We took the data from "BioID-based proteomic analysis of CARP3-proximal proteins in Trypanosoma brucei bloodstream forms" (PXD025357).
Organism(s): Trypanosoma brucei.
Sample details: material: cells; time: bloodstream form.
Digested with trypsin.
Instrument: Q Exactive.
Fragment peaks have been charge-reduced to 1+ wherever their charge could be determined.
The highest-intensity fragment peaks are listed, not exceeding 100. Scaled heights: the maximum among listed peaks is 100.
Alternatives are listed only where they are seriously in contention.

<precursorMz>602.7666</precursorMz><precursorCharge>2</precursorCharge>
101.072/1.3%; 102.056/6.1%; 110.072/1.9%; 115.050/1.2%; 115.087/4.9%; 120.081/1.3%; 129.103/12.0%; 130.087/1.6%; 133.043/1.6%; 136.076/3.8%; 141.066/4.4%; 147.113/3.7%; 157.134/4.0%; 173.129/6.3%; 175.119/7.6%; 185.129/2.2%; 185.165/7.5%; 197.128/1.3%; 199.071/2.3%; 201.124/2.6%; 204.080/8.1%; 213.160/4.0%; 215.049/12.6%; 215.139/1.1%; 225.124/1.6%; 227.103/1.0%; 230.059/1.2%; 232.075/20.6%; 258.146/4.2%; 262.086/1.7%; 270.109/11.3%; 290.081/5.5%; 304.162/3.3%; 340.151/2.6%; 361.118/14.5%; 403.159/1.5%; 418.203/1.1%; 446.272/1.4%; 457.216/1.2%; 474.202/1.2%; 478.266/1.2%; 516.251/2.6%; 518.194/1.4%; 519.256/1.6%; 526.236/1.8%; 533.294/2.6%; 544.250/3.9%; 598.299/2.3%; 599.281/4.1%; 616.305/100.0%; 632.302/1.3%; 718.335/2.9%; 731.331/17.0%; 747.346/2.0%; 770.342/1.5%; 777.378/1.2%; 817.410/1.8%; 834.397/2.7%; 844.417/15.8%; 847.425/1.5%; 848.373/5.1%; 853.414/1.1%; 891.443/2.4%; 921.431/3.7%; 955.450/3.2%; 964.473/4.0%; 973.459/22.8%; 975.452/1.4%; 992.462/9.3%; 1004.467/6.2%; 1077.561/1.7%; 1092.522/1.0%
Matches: {"AC[Carbamidomethyl]ELDPTNER": "99%"}
Calculated mass: 1203.5190 Da | Intensity explained: 59% | Bond coverage: 8 of 9 | Protein: STI1 domain-containing protein (Tb06.4F7.320, Q585Z8) | Precursor neutral mass: 1203.519 Da
Fragment ions:
imm(E) 102.056
imm(C(cam)) 133.043
y1 175.119
a2 204.080
b2 232.075
int(C[Carbamidomethyl]E-CO) 262.086
int(C[Carbamidomethyl]E) 290.081
y2 304.162
b3 361.118
y3 418.203
b4 474.202
int(C[Carbamidomethyl]ELD) 518.194
y4 519.256
y5-H2O 598.299
y5-NH3 599.281
y5 616.305
y6 731.331
y7 844.417
y8-H2O 955.450
y8 973.459